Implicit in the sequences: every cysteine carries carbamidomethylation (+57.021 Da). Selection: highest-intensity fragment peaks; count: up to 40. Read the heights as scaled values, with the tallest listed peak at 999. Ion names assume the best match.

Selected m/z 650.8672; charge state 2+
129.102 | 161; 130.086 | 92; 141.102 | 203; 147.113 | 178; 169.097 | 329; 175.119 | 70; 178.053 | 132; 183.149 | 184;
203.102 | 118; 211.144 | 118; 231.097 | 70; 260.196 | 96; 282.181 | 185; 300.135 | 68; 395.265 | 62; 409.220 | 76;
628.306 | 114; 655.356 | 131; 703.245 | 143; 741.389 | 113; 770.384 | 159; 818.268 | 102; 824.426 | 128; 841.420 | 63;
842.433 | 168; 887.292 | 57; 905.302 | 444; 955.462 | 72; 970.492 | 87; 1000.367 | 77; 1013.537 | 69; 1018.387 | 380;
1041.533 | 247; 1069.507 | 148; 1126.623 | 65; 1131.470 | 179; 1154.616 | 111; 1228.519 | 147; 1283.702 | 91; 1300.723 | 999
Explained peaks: 129.102: y1-18, 130.086: y1-17, 147.113: y1, 260.196: y2, 628.306: b5, 741.389: b6, 824.426: b7-18, 842.433: b7, 970.492: b8, 1013.537: a9, 1041.533: b9, 1126.623: a10, 1154.616: b10, 1300.723: prec
Ranked matches:
#1 RVEQDLTQALK - 0.99
Modifications: none
Formula: C55H97N17O19
Calculated monoisotopic mass: 1299.7147 Da
Error: +4.0 ppm
Matched intensity: 41%
Cleavages seen: 6 of 10
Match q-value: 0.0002
Measured neutral mass: 1299.720 Da
Order not shown by the fragments: R1-D5

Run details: The digesting enzyme was trypsin. Charge deconvolution was applied to those fragments whose charge was readable.